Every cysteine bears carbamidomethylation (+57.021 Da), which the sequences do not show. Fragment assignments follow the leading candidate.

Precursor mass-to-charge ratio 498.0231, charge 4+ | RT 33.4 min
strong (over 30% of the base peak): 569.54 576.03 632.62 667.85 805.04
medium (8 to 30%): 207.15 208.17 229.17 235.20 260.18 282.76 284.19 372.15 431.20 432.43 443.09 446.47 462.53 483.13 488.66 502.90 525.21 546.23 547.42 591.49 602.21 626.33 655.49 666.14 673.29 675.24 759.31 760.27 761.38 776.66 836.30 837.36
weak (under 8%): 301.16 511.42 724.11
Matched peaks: y2 260.18, y4 525.21, y10²⁺ 576.03, y11²⁺ 632.62, y12²⁺ 667.85, y14²⁺ 776.66, y15²⁺ 805.04, y16³⁺ 569.54, b3 284.19, b7 655.49, b14²⁺ 675.24, b15-H2O²⁺ 724.11
Top candidate: VALPGGCAIGSRPIDQHLK (confidence 0.99)
Molecular formula: C86H145N27O25S
Theoretical neutral mass: 1988.0626 Da
Bonds covered: 9 of 18
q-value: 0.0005
Protein: UDP-N-acetylglucosamine 1-carboxyvinyltransferase 1 (murAA, P70965)
Residues: 111-129
Taxon: Bacillus subtilis
Measured neutral mass: 1988.063 Da
Residues the ladder does not order: V1-L3, G6-C7, G10-I14, Q16-H17, L18-K19

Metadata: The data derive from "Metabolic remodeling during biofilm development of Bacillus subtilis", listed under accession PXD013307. Sample source (organism): Bacillus subtilis subsp. subtilis NCIB 3610 = ATCC 6051 = DSM 10. Proteins were cut into peptides with trypsin. The fragments were produced by HCD. Expect fragment mass errors of up to 0.5 m/z.